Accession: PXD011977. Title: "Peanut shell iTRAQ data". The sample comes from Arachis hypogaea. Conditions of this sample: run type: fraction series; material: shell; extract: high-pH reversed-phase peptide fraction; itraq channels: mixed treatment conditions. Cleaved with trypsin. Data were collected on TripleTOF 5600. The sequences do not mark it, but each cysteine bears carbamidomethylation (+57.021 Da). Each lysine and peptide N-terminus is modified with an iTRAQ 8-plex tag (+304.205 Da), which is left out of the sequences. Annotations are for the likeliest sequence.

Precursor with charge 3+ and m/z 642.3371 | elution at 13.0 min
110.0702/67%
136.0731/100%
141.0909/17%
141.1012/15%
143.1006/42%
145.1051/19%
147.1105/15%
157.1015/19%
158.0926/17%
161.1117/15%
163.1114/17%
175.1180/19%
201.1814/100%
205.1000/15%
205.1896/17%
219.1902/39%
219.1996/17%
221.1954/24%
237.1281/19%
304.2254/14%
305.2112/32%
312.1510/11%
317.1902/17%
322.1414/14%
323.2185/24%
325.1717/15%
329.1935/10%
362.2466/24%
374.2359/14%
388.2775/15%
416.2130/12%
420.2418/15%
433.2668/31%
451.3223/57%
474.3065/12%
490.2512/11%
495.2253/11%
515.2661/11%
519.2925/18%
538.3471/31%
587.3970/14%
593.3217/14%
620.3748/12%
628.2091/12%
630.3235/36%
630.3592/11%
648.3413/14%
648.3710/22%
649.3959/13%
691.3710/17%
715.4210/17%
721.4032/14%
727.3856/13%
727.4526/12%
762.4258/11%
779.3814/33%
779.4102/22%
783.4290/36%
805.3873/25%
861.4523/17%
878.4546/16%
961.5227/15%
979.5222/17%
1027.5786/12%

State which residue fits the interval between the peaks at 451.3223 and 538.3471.
The separation is 87.0248, consistent with serine (S) at residue mass 87.0320.

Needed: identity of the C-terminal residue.
Lysine (K)

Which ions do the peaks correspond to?
imm(Y) 136.0731, y1 451.3223, y5 783.4290, y9-H2O^2 630.3235, intact tag 305.2112, y2 538.3471, b1 433.2668, b5 779.4102, b4 648.3710, b6-NH3 861.4523, b7 979.5222, b6 878.4546, b7-H2O 961.5227, int(TYG) 322.1414, int(MVTY) 495.2253, b4-H2O 630.3592, y7-H2O^2 515.2661

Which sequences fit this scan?
QGGTMVTYGGMSK (99%)

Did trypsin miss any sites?
No, none.